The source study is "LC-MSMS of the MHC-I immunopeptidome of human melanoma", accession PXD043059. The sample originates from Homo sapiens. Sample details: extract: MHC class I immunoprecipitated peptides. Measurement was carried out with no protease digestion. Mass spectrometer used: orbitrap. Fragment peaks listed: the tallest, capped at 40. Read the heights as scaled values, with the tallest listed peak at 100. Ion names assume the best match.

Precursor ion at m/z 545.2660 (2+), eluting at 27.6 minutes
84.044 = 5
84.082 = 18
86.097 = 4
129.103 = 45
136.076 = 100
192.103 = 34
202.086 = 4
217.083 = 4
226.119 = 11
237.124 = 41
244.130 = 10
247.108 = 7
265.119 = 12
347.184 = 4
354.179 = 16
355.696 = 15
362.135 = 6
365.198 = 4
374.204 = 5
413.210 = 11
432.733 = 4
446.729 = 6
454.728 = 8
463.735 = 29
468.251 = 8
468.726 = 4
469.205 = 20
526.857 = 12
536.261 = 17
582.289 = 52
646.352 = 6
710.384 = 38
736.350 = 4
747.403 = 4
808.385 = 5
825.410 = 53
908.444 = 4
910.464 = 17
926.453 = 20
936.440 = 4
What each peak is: 265.12 is y(2)+ +M(+15.99)V, 469.21 is b(4)+, 582.29 is b(5)+ +I, 710.38 is b(6)+ +K, 355.70 is b(6)++, 825.41 is b(7)+ +D, 413.21 is b(7)++, 362.14 is y(3)-H2O+, 347.18 is b(6)-NH3++, 808.39 is b(7)-NH3+, 908.44 is b(8)-CH4SO+, 536.26 is precursor-H2O++, 354.18 is internal PQQ, 84.04 is immonium Q-NH3, 84.08 is immonium K-NH3, 86.10 is immonium L/I
Peptide call: DPQQIKDM(+15.99)V
Estimated probability: 0.25
Alternative assignments: something else (prob. 0.75)